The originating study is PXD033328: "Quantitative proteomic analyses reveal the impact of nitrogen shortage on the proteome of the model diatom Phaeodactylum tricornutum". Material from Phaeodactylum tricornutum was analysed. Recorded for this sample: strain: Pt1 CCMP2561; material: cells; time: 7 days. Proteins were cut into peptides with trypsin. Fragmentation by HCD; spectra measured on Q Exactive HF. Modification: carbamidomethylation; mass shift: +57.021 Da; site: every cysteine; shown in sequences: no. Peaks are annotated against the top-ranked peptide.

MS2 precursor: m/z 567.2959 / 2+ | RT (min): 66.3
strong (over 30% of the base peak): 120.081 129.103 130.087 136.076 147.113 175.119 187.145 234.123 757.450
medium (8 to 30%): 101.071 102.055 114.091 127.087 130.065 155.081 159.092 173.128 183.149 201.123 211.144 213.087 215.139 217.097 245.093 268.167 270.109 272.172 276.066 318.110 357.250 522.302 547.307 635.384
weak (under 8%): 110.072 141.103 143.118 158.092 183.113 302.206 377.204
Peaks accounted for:
* 147.113 = y1
* 377.204 = y3
* 547.307 = y5
* 757.450 = y7
* 129.103 = y1-H2O
* 130.087 = y1-NH3
* 245.093 = b2-NH3
* 234.123 = a2
* 268.167 = int PLG
* 102.055 = immonium E
* 120.081 = immonium F
Top candidate: NFDPLGLTEK 0.90
Modified residues: none
Calculated monoisotopic mass: 1132.5764 Da
Mass error: +0.7 ppm
Bond coverage: 4 of 9
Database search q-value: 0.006
Order not shown by the fragments: N1-D3, P4-L5, G6-L7, T8-E9